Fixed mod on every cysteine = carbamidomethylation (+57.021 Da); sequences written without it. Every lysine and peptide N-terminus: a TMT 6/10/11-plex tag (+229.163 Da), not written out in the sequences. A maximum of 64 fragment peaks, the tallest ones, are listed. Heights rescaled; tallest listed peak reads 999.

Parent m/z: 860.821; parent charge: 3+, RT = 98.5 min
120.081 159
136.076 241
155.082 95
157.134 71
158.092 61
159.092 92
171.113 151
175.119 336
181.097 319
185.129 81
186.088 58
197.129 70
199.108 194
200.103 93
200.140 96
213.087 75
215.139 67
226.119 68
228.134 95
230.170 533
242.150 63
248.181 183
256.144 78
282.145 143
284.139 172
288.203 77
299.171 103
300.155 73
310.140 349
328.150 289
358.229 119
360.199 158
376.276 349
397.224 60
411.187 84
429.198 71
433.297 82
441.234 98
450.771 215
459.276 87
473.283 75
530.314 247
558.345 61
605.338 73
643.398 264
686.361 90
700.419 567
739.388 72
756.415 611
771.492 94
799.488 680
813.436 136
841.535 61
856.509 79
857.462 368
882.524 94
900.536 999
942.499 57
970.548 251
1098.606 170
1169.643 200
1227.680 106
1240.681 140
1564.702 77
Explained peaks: int. AL-CO (157.134), y1-NH3 (158.092), Imm-W (159.092), int. LG (171.113), y1 (175.119), int. TP-H2O (181.097), int. AL (185.129), int. GQ (186.088), int. LT-H2O (197.129), int. TP (199.108), int. AQ (200.103), int. LT (215.139), intact tag (230.170), int. QL (242.150), int. PW-CO (256.144), int. TPT-H2O (282.145), int. PW (284.139), int. LGQ (299.171), int. TPT (300.155), int. PTE-H2O (310.140), int. PTE (328.150), b1 (358.229), y3 (360.199), int. PWL (397.224), int. TPTE (429.198), int. PTEL (441.234), b2 (459.276), y4 (473.283), b3 (530.314), b4 (643.398), b5 (700.419), y6-NH3 (739.388), y6 (756.415), a6 (771.492), b6 (799.488), y7 (857.462), b7-H2O (882.524), b7 (900.536), y8 (970.548), y9 (1098.606), y10 (1169.643), b10 (1227.680), y11 (1240.681)
Ranking:
#1 QTALGVTPTELAAQLTPWLGQR | 99%
Modified residues: only the fixed ones
Formula: C113[13C]4H191N30[15N]O34
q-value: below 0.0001

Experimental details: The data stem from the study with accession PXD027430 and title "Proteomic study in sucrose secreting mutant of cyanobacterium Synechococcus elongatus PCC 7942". Origin (species): Synechococcus elongatus PCC 7942 = FACHB-805. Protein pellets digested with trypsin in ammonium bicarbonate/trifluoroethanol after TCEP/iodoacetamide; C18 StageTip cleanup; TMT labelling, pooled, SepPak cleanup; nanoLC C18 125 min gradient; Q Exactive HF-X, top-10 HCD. Experimental condition: strain: PCC 7942. The digestion used trypsin.